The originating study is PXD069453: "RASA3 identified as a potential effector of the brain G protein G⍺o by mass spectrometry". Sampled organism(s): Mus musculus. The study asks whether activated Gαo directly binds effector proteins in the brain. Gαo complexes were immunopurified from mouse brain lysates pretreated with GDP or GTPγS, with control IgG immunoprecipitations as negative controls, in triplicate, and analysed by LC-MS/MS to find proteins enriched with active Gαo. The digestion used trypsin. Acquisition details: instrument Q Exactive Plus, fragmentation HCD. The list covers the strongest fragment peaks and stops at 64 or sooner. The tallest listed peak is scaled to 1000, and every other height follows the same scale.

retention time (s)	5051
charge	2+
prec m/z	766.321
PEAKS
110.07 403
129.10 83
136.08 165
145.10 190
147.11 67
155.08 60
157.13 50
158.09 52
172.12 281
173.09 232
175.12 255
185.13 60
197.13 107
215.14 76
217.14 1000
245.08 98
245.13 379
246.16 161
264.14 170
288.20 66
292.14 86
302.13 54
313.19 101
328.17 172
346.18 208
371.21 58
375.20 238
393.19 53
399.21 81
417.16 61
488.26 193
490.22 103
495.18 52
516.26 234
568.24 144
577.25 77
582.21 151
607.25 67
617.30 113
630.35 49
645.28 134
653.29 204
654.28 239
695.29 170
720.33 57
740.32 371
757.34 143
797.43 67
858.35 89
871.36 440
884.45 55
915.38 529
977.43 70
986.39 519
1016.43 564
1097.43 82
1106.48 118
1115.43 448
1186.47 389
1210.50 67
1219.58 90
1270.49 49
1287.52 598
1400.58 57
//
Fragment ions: 175.12 [y1 +R], 246.16 [y2 +A], 375.20 [y3 +E], 490.22 [y4 +D], 653.29 [y5 +Y], 740.32 [y6 +S], 871.36 [y7 +M], 986.39 [y8 +D], 1115.43 [y9 +Q[+0.9840]], 1186.47 [y10 +A], 1287.52 [y11 +T], 245.13 [b2 +ML], 346.18 [b3 +T], 158.09 [y1-NH3], 1097.43 [y9-H2O], 1270.49 [y11-NH3], 328.17 [b3-H2O], 399.21 [b4-H2O], 217.14 [a2], 145.10 [internal-TA-CO], 155.08 [internal-TA-H2O], 173.09 [internal-TA], 197.13 [internal-LT-H2O], 215.14 [internal-LT], 245.08 [internal-Q[+0.9840]D], 302.13 [internal-TAQ[+0.9840]], 417.16 [internal-TAQ[+0.9840]D], 136.08 [imm(Y)]
Match: MLTAQ[+0.9840]DMSYDEAR (99%)
Calculated mass: 1530.6330 Da; Bond coverage: 11 of 12; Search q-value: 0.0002; From protein: Spectrin beta chain, non-erythrocytic 1 (Sptbn1, Q62261); Protein positions: 1295-1307; Protein's organism: Mus musculus; Neutral mass: 1530.627 Da; Residues whose order the peaks leave open: M1-L2